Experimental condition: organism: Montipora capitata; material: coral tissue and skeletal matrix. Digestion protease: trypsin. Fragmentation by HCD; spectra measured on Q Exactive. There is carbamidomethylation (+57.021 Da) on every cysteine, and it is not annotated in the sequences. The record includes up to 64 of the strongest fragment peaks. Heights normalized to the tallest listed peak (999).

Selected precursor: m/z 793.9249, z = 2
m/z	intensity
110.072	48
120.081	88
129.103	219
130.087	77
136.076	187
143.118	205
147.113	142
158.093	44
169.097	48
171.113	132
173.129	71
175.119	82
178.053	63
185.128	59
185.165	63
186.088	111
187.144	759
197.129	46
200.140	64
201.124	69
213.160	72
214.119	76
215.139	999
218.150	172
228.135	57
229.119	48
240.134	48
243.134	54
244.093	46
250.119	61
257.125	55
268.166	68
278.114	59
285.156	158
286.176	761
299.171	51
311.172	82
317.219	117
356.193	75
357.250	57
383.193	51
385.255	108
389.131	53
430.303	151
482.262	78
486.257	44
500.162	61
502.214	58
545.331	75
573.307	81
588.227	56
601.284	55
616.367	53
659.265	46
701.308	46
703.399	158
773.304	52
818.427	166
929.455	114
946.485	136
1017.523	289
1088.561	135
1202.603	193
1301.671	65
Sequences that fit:
1) TLAVNAAQDSADLVAK (high, 99%)
PTMs: none
Error: +2.6 ppm
Explained intensity: 79%
Measured neutral mass: 1585.835 Da
Residues whose order the peaks leave open: T1-L2
Peak annotations: 147.113 is y1; 218.150 is y2; 317.219 is y3; 430.303 is y4; 545.331 is y5; 616.367 is y6; 703.399 is y7; 818.427 is y8; 946.485 is y9; 1017.523 is y10; 1088.561 is y11; 1202.603 is y12; 1301.671 is y13; 215.139 is b2; 286.176 is b3; 129.103 is y1-18; 130.087 is y1-17; 200.140 is y2-18; 201.124 is y2-17; 929.455 is y9-17; 197.129 is b2-18; 268.166 is b3-18; 482.262 is b5-17; 187.144 is a2; 143.118 is internal-AV-28; 158.093 is internal-NA-28; 171.113 is internal-AV; 185.128 is internal-LA; 185.165 is internal-LV-28; 186.088 is internal-NA; 213.160 is internal-LV; 214.119 is internal-VN; 229.119 is internal-DL; 244.093 is internal-QD; 257.125 is internal-NAA; 285.156 is internal-AVN; 356.193 is internal-AVNA; 389.131 is internal-DSAD